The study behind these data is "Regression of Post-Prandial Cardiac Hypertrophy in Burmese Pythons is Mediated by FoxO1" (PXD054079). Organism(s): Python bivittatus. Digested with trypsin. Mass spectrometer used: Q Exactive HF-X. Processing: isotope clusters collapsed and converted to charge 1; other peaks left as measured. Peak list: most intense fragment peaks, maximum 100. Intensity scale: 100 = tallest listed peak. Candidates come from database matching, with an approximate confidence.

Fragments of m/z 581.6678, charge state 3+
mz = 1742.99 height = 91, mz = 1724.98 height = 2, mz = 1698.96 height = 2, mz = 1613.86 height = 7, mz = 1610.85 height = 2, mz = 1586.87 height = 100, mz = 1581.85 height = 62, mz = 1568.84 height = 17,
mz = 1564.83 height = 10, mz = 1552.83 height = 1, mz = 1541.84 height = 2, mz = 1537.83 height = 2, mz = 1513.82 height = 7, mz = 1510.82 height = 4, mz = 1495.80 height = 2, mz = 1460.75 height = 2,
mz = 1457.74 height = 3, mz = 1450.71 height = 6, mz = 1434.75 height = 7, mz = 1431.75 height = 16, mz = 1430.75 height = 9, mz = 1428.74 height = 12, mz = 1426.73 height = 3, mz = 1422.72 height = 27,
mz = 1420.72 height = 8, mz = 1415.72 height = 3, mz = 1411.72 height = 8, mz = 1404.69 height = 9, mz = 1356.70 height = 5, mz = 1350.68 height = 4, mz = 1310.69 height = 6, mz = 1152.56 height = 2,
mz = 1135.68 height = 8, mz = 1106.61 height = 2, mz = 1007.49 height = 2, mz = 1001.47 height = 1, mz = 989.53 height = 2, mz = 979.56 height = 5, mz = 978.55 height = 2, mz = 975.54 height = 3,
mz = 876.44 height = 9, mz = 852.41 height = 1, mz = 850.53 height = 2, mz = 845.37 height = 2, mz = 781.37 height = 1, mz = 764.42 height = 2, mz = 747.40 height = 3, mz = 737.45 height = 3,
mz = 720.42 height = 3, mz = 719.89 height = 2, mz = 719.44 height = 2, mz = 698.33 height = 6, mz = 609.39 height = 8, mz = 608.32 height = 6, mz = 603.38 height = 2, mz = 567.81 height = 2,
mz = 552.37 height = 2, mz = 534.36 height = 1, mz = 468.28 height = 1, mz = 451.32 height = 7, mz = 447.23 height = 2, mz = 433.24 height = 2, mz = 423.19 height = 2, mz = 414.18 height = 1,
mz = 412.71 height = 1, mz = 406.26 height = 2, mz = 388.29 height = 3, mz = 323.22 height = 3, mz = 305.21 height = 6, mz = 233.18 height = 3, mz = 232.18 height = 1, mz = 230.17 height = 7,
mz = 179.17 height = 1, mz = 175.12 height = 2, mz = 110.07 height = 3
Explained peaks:
305.21 cleaved tag
406.26 b1
447.23 b5^2
451.32 y1
534.36 y2-H2O
552.37 y2
567.81 b7^2
608.32 b3
609.39 y3
719.44 y4-H2O
720.42 y4-NH3
737.45 y4
747.40 b4-NH3
764.42 b4
850.53 y5
876.44 b5-NH3
989.53 b6-NH3
1135.68 y7
1742.99 precursor
Leading candidate: [TMTpro]-TSDREIQGTK[TMTpro] (highly likely)
Elemental formula: C61[13C]14H129N17[15N]4O25 | Error: -0.2 ppm | Explained intensity: 28% | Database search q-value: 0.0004 | Protein match: Myotilin isoform X1 (MYOT, A0A9F2NW81) | Residues: 164-173 | Species: Python bivittatus | Measured neutral mass: 1741.982 Da | Order taken from the database: S2-D3